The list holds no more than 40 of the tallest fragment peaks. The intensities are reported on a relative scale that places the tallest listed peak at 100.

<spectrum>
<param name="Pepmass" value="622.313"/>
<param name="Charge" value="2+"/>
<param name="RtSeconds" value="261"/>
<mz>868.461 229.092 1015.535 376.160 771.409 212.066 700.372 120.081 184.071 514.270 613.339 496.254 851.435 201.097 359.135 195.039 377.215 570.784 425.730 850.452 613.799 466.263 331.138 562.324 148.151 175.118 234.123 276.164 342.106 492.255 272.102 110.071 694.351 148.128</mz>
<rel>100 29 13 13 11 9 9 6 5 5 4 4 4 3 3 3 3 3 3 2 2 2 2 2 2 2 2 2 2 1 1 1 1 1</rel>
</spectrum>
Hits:
  NNFPASVHTTR 0.99
PTMs: none | Monoisotopic mass: 1242.6105 Da | Share of listed intensity explained: 88% | Bonds covered: 9 of 10 | Measured neutral mass: 1242.611 Da | Stretches of unproven order: none
Fragment annotation: {"868.461": "y8", "229.092": "b2", "1015.535": "y9", "376.160": "b3", "771.409": "y7", "212.066": "b2-NH3", "700.372": "y6", "120.081": "imm. F", "514.270": "y4", "613.339": "y5", "851.435": "y8-NH3", "201.097": "a2", "359.135": "b3-NH3", "377.215": "y3", "425.730": "y8-H2O^2", "850.452": "y8-H2O", "613.799": "parent-NH3^2", "175.118": "y1", "276.164": "y2", "492.255": "int PASVH", "110.071": "imm. H"}

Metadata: Experimental condition: material: cells. Digested with trypsin. Acquisition instrument: Orbitrap Fusion Lumos.